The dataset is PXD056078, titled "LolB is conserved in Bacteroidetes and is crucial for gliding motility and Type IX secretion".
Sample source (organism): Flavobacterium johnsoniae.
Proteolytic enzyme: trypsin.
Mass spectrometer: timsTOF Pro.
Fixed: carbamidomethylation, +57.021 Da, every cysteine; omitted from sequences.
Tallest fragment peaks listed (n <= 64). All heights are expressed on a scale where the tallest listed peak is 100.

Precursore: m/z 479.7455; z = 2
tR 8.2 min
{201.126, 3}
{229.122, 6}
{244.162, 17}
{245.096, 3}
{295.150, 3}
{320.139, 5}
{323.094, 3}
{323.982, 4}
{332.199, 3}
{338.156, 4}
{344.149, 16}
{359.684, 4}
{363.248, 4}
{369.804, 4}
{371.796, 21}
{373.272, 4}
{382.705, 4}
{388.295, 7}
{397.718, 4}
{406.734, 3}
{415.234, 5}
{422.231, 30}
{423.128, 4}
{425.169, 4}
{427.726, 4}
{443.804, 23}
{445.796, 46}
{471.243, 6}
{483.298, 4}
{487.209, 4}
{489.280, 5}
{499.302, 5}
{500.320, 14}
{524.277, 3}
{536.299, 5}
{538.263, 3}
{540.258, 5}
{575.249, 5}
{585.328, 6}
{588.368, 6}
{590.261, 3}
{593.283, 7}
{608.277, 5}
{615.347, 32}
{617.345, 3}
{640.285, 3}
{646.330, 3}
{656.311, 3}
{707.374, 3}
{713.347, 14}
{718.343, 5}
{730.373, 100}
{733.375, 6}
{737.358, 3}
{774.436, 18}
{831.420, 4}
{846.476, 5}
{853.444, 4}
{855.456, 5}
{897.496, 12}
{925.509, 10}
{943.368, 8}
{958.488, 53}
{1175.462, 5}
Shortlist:
#1 DLDDQKPK - firm, 98%
Modifications: none
Formula: C40H67N11O16
Calculated monoisotopic mass: 957.4767 Da
Precursor error: -0.3 ppm
Matched intensity: 46%
Backbone bonds with an ion: 5 of 7
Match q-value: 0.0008
Observed mass: 957.476 Da
Assignments:
- y6+, 730.373
- prec+, 958.488
- y5+, 615.347
- y7++, 422.231
- y2+, 244.162
- b3+, 344.149
- y4+, 500.320
- y6-NH3+, 713.347
- b2+, 229.122
- y4-NH3+, 483.298
- a2+, 201.126